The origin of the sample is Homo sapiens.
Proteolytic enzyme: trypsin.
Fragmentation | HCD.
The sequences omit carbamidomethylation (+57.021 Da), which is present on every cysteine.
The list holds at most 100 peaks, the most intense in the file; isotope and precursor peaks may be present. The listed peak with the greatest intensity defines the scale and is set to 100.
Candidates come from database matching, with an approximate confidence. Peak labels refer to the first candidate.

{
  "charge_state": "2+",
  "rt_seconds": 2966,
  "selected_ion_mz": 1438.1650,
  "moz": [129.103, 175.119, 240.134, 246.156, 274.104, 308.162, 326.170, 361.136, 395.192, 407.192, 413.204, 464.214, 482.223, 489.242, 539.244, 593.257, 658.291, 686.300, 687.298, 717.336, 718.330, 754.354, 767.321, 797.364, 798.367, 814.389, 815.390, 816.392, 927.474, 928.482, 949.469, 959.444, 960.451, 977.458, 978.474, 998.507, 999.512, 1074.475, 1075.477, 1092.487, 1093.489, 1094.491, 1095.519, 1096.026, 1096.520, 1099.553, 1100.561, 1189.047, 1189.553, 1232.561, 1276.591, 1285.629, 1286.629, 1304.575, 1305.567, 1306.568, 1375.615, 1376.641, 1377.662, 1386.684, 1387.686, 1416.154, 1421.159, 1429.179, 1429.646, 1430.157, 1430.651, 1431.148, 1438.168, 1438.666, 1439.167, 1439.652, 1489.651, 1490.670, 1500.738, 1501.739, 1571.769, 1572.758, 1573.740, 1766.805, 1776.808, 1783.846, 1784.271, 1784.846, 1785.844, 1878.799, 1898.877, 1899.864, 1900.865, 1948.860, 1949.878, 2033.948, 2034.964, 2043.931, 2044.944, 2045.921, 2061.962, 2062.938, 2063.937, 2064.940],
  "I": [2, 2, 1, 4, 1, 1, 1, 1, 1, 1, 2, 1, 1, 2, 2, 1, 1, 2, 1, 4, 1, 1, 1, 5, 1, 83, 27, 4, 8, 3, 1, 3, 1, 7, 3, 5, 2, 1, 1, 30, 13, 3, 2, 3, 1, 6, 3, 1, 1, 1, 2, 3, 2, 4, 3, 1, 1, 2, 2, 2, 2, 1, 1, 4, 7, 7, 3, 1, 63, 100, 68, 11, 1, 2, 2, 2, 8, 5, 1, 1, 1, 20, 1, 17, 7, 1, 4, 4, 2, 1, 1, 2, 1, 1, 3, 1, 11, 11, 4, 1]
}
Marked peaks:
* 175.119 = y(1)
* 246.156 = y(2)
* 274.104 = int SGE
* 308.162 = b(3)-H2O
* 326.170 = b(3)
* 361.136 = int SSGE
* 395.192 = b(4)-H2O
* 407.192 = int KYD
* 413.204 = b(4)
* 482.223 = b(5)-H2O
* 489.242 = y(4)
* 539.244 = b(6)-H2O
* 686.300 = b(7)
* 687.298 = b(7) M+1
* 717.336 = y(6)
* 797.364 = b(8)-NH3
* 798.367 = b(8)-NH3 M+1
* 814.389 = b(8)
* 815.390 = b(8) M+1
* 816.392 = b(8) M+2
* 927.474 = y(8)
* 928.482 = y(8) M+1
* 949.469 = a(9)
* 959.444 = b(9)-H2O
* 960.451 = b(9)-H2O M+1
* 977.458 = b(9)
* 998.507 = y(9)
* 999.512 = y(9) M+1
* 1074.475 = b(10)-H2O
* 1075.477 = b(10)-H2O M+1
* 1092.487 = b(10)
* 1093.489 = b(10) M+1
* 1094.491 = b(10) M+2
* 1095.519 = y(19) 2+
* 1096.026 = y(19) 2+ M+1
* 1096.520 = y(19) 2+ M+2
* 1099.553 = y(10)
* 1100.561 = y(10) M+1
* 1285.629 = y(11)
* 1286.629 = y(11) M+1
* 1304.575 = b(12)
* 1305.567 = b(12) M+1
* 1306.568 = b(12) M+2
* 1375.615 = b(13)
* 1386.684 = y(12)
* 1387.686 = y(12) M+1
* 1429.646 = parent-NH3 2+
* 1430.157 = parent-NH3 2+ M+1
* 1430.651 = parent-NH3 2+ M+2
* 1431.148 = parent-NH3 2+ M+3
* 1438.168 = parent 2+
* 1438.666 = parent 2+ M+1
* 1439.167 = parent 2+ M+2
* 1489.651 = b(14)
* 1500.738 = y(13)
* 1501.739 = y(13) M+1
* 1571.769 = y(14)
* 1766.805 = y(16)-NH3
* 1783.846 = y(16)
* 1784.846 = y(16) M+1
* 1785.844 = y(16) M+2
* 1898.877 = y(17)
* 1899.864 = y(17) M+1
* 1900.865 = y(17) M+2
* 1948.860 = b(18)
* 1949.878 = b(18) M+1
* 2033.948 = a(19)
* 2034.964 = a(19) M+1
* 2043.931 = b(19)-H2O
* 2044.944 = b(19)-H2O M+1
* 2061.962 = b(19)
Top hit: (pyro)-QTLSSGEKYDPDANTWTALPPMNEAR (0.99)
Modifications: cyclisation to pyroglutamate on the N-terminus; Theoretical neutral mass: 2874.3130 Da; Mass error: +0.8 ppm; Backbone bonds with an ion: 18 of 25; Source protein: Gigaxonin (GAN, Q9H2C0); Residues: 339-364; Taxon: Homo sapiens; Neutral mass: 2874.315 Da